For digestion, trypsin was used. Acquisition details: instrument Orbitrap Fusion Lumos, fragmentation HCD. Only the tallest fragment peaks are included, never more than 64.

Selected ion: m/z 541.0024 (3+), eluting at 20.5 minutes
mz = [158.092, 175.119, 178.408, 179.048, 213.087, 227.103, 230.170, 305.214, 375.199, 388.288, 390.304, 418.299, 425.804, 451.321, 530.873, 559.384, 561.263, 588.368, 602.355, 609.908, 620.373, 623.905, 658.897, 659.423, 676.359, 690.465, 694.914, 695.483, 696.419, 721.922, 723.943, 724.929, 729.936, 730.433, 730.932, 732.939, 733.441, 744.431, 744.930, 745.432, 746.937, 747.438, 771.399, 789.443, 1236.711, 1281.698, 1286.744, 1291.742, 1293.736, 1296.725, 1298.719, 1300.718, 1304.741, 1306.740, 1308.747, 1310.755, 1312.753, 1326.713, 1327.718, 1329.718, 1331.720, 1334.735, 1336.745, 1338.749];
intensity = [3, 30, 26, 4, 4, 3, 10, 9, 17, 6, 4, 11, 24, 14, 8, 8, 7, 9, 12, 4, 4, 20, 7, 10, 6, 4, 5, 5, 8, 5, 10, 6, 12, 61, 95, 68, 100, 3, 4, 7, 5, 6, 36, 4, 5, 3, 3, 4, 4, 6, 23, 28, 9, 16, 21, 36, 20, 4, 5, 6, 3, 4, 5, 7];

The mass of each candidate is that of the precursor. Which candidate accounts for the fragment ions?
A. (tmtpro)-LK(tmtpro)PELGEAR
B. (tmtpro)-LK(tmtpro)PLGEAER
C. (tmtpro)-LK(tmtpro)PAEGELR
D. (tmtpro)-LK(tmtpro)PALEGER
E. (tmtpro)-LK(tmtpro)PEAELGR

Candidate B: (tmtpro)-LK(tmtpro)PLGEAER.

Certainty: high, 99%
Labelled peaks:
175.119  y1
375.199  y3
561.263  y5
771.399  y7
602.355  y8++
418.299  b1
425.804  b2++
530.873  b4++
559.384  b5++
623.905  b6++
659.423  b7++
723.943  b8++
158.092  y1-NH3
390.304  a1
305.214  tag ion